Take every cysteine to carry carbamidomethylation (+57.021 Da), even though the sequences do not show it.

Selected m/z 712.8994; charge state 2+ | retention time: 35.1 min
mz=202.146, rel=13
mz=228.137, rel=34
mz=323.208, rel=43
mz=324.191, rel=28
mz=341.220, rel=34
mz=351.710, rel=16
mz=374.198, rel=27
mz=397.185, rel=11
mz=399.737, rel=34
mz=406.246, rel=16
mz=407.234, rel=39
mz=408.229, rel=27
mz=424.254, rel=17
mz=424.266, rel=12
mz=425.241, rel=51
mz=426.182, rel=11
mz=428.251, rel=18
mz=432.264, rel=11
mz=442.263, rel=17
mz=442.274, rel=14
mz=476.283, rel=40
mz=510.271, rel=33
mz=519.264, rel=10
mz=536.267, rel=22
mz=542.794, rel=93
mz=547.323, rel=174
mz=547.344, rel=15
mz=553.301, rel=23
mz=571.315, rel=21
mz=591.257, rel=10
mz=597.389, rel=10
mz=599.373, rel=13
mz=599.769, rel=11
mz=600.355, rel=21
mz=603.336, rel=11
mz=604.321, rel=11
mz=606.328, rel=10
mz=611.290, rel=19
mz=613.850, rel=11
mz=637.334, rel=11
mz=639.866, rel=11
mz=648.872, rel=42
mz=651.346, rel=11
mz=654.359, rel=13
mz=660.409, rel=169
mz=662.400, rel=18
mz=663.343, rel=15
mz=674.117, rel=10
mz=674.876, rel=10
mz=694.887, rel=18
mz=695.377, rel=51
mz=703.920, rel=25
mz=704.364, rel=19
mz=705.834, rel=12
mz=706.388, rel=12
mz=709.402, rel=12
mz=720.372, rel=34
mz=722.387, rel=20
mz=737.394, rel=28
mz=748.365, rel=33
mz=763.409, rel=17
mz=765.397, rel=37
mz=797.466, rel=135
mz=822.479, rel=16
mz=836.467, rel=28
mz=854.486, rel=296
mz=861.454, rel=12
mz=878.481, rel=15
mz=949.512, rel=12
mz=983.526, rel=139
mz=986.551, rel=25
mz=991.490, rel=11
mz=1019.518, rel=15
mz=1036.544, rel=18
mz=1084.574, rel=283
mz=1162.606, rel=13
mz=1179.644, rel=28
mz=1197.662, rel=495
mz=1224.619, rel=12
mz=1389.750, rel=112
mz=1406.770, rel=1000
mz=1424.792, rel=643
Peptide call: QVITEGHLASLTR
Confidence: 99%
PTMs: none
Formula: C61H105N19O20
Matched intensity: 62%
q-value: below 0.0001
Observed mass: 1423.784 Da
Order not shown by the fragments: L11-R13
Marked peaks:
228.137 b2
323.208 b3-H2O
324.191 b3-NH3
341.220 b3
374.198 b7-H2O²⁺
424.254 b4-H2O
425.241 b4-NH3
442.263 b4
476.283 y4
510.271 b10-NH3²⁺
542.794 y10²⁺
547.323 y5
553.301 b5-H2O
571.315 b5
639.866 y12-H2O²⁺
648.872 y12²⁺
660.409 y6
737.394 a7
748.365 b7-NH3
765.397 b7
797.466 y7
836.467 y8-H2O
854.486 y8
861.454 b8-NH3
878.481 b8
949.512 b9
983.526 y9
1019.518 b10-NH3
1036.544 b10
1084.574 y10
1179.644 y11-H2O
1197.662 y11
1424.792 prec

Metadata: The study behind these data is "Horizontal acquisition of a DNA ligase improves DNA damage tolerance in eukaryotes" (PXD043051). Organism(s): Adineta vaga. Experimental condition: material: whole animal soluble protein extract. Proteolytic enzyme: trypsin. For these measurements the instrument was timsTOF Pro.